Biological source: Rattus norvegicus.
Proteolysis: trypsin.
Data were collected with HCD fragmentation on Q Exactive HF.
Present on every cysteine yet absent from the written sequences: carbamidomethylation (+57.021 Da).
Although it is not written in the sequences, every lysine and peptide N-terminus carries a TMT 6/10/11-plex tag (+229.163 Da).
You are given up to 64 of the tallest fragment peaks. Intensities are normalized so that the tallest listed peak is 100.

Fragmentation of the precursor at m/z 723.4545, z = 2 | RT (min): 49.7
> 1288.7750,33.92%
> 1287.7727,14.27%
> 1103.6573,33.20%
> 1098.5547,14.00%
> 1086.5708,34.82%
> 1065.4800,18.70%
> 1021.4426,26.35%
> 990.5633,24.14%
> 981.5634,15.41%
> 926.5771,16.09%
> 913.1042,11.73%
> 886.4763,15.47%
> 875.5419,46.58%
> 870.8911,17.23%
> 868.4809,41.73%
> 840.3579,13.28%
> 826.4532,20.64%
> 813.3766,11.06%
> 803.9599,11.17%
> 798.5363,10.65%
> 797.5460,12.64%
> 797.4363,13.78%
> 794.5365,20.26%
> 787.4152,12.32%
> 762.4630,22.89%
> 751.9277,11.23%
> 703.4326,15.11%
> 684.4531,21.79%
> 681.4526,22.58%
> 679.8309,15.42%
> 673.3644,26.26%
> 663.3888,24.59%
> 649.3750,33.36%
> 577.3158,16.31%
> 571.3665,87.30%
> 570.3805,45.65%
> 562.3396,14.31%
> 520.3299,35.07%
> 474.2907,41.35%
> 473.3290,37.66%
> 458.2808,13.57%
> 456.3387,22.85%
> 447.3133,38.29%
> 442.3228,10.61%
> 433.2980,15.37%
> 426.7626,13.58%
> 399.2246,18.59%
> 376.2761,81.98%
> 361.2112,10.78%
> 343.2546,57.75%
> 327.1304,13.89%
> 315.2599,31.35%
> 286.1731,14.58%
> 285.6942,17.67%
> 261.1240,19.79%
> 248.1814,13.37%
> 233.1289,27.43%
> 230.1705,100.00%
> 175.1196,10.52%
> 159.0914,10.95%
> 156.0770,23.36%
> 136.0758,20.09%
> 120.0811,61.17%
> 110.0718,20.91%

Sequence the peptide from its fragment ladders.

The 2+ precursor at m/z 723.4545 corresponds to a neutral mass of 1444.894 Da.

y-ion ladder, read starting at the C-terminus, from H2O plus a proton (19.018):
y1 376.2761: +357.2583 = K(+229.16)
y2 433.2980: +57.0219 = G
y3 520.3299: +87.0319 = S
y4 649.3750: +129.0451 = E
y5 762.4630: +113.0880 = L/I
y6 875.5419: +113.0789 = L/I
y7 990.5633: +115.0214 = D
y8 1103.6573: +113.0940 = L/I
The whole peptide (MH+) lies 342.24 above the last y ion, matching L/I with the terminal +229.16

b series, reading in from the N-terminus, initial value a proton (1.007):
b1 343.2546: +342.2473 = L/I with the terminal +229.16
b2 456.3387: +113.0841 = L/I
b3 571.3665: +115.0278 = D
b4 684.4531: +113.0866 = L/I
b6 926.5771: +242.1240 = tentatively E + L/I, order unknown
Last b ion to whole peptide (MH+, less water): 501.31 = a gap, left open

We match the spectrum to ILDLIESGK, calculated mass 1444.891 Da. The steps do not tell L from I, so the letters chosen there are not shown by the ladders.

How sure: firm
Peak labels: 230.1705: tag ion; 315.2599: a1; 343.2546: b1; 376.2761: y1; 433.2980: y2; 456.3387: b2; 520.3299: y3; 571.3665: b3; 649.3750: y4; 684.4531: b4; 762.4630: y5; 875.5419: y6; 926.5771: b6; 990.5633: y7; 1103.6573: y8